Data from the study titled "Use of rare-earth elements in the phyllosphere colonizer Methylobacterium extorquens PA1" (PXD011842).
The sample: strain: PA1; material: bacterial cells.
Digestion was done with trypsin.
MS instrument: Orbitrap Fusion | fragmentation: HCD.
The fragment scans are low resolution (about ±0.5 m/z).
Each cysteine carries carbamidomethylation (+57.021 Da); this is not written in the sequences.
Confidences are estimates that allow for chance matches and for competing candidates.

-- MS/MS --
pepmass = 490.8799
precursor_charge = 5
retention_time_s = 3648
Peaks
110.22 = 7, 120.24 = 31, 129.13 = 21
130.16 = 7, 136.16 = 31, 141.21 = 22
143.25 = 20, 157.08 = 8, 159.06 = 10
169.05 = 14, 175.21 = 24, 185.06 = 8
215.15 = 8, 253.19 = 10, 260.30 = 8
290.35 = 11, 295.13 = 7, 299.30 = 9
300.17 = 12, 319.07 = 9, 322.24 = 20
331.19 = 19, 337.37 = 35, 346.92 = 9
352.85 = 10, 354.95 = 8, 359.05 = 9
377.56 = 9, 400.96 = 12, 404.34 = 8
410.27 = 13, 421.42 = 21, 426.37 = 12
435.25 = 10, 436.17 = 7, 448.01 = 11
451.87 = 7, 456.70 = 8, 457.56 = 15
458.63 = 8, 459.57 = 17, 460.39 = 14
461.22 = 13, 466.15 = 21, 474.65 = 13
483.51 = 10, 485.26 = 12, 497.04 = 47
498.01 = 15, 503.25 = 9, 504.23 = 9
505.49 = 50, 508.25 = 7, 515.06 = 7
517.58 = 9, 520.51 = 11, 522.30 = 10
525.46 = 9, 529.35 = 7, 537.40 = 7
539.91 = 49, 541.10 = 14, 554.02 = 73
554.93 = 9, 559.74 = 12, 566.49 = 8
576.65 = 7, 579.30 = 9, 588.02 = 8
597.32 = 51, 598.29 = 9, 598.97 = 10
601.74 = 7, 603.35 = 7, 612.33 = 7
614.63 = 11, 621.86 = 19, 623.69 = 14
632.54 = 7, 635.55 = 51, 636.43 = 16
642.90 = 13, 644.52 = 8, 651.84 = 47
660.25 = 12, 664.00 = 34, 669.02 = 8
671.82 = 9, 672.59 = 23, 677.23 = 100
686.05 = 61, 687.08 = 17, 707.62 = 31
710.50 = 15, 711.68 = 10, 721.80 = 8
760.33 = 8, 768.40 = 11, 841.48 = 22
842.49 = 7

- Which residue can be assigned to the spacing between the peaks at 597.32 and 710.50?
  The peaks are 113.18 apart, matching leucine or isoleucine (L/I) with residue mass 113.08.

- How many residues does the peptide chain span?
  Residue count: 21.

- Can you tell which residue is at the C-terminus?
  Arginine, R.

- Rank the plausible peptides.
  - LREIERPVLYTAPAMLHTLAR (prob. 0.99)

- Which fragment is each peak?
  immonium H at 110.22 | immonium Y at 136.16 | y1-H2O at 157.08 | y1 at 175.21 | b2-NH3 at 253.19 | y9 2+ at 505.49 | b9 2+ at 554.02 | y5 at 597.32 | y5 isotope at 598.29 | b10 2+ at 635.55 | b11 2+ at 686.05 | y6 at 710.50 | y7 at 841.48 | y7 isotope at 842.49

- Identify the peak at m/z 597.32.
  The peak at m/z 597.32 belongs to y5, i.e. the last 5 residues (HTLAR), charge 1+.

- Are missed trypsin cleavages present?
  1 altogether: after R2.